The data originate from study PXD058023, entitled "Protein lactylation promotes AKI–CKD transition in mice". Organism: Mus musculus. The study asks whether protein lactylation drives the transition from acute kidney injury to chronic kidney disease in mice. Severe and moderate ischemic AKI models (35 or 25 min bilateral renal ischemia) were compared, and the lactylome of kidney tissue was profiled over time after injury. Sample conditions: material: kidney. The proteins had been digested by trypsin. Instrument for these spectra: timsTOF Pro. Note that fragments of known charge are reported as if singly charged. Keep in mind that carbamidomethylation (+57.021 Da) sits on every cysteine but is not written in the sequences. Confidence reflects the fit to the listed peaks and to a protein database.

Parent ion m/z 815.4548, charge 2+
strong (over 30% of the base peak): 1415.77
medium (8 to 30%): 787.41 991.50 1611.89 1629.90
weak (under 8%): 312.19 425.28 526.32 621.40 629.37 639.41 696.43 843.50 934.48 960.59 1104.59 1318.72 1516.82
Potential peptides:
1. LTPK[hydroxyisobutyryl]IGFPWSEIR (90%)
Formula: C78H120N18O20
Calculated monoisotopic mass: 1628.8926 Da
Precursor error: +1.5 ppm
Matched intensity: 94%
Bond coverage: 7 of 12
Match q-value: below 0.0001
Precursor neutral mass: 1628.895 Da
Order not shown by the fragments: P8-R13
Fragment annotation:
1415.77	y11
1629.90	precursor
991.50	y8
787.41	y6
1104.59	y9
639.41	b5
425.28	internal PK[hydroxyisobutyryl]I
1516.82	y12
843.50	b7
526.32	b4
934.48	y7
312.19	b3
629.37	internal PK[hydroxyisobutyryl]IGF
696.43	b6
621.40	b5-H2O
1318.72	y10